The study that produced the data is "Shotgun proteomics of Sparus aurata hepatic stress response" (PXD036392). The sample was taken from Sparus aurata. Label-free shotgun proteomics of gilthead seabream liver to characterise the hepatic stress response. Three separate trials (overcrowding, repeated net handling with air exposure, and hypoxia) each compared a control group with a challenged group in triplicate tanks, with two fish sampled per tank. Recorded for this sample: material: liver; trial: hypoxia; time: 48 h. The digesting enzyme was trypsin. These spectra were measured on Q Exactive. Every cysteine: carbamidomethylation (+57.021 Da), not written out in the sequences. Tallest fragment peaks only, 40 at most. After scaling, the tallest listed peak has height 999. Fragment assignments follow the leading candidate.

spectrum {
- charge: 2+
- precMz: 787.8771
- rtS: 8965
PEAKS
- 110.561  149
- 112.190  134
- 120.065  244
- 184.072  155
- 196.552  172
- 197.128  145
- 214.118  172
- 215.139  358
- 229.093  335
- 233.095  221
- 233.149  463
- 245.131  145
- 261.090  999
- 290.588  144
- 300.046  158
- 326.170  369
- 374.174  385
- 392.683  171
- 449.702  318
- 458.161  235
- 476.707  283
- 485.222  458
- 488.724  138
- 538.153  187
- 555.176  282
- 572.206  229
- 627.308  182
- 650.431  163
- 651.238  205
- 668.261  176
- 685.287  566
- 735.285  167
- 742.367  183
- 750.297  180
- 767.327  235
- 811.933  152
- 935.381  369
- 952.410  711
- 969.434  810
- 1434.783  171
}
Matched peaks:
y1 +T	120.065
y2 +L	233.149
b2 +NN	229.093
b5 +NND	572.206
b6 +I	685.287
b9 +VNA	969.434
y2-18	215.139
b5-17	555.176
b6-17	668.261
b7-17	767.327
b9-17	952.410
internal IME	374.174
internal NNND	458.161
Hits:
#1 NNNNDIVNAIMELT, probability 0.90
Elemental formula: C64H107N19O25S
Mass error: -0.6 ppm
Matched intensity: 44%
Backbone bonds with an ion: 6 of 13
Protein: Nascent polypeptide associated complex subunit alpha (ptges3b, A0A671VPS0)
Neutral mass: 1573.740 Da
Residues whose order the peaks leave open: N3-D5, V7-A9, I10-E12